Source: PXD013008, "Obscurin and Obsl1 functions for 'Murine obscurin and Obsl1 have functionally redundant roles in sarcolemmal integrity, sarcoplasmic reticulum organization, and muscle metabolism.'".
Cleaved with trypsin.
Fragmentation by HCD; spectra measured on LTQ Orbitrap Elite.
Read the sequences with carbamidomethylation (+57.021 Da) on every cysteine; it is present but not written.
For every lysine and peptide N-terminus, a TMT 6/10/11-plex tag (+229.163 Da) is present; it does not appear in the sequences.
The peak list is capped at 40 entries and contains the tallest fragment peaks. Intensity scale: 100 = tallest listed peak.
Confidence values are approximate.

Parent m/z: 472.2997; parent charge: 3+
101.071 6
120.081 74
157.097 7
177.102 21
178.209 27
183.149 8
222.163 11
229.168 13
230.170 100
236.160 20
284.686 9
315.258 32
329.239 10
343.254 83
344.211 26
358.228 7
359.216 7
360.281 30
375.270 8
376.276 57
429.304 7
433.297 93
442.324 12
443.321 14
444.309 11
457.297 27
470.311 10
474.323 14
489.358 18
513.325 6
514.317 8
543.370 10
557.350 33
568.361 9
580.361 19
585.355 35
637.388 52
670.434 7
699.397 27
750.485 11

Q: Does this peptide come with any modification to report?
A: No, none.

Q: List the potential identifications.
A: IQPPLGFGK
Reliability: 99%

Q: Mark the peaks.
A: 376.28: y1; 433.30: y2; 580.36: y3; 637.39: y4; 343.25: b1; 568.36: b3; 315.26: a1; 443.32: a2; 101.07: immonium Q; 120.08: immonium F; 230.17: whole tag

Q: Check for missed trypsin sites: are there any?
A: Missed cleavages: none.

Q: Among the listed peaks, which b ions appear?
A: b1 and b3.

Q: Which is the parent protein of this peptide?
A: Voltage-dependent L-type calcium channel subunit alpha-1C (Cacna1c, Q01815), residues 1524 to 1532; it is shared, with other genes numbering 3.